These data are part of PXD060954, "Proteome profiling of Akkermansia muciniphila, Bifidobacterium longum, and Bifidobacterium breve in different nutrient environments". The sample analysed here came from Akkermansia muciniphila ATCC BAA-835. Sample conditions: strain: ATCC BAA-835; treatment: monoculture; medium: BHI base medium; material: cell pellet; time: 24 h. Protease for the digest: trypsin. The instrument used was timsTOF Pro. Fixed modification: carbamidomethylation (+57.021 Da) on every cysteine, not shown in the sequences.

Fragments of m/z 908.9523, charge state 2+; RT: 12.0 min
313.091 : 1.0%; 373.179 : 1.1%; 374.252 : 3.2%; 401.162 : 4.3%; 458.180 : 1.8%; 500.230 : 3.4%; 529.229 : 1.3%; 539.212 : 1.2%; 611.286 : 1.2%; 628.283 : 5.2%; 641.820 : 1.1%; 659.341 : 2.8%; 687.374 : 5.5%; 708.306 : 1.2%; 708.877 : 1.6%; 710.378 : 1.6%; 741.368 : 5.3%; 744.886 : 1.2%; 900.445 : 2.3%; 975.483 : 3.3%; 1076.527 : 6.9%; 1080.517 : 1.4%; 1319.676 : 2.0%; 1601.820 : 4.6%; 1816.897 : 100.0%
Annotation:
374.252  y3
687.374  y6
975.483  y9
1076.527  y10
659.341  y13++
708.877  y14++
401.162  b4
500.230  b5
628.283  b7
741.368  b8
900.445  prec-NH3++
1816.897  prec
Suggested sequence: VDDAVGALTSSNPSEAKR (confidence 90%)
Chemical formula: C74H125N23O30 | Theoretical neutral mass: 1815.8963 Da | Precursor error: -3.4 ppm | Bonds covered: 7 of 17 | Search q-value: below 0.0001 | Source protein: Outer membrane autotransporter barrel domain protein (Amuc_1283, B2URM3) | Measured neutral mass: 1815.890 Da | Order not fixed by the main ion series: V1-A4, G6-A7, S10-N12, P13-E15, A16-R18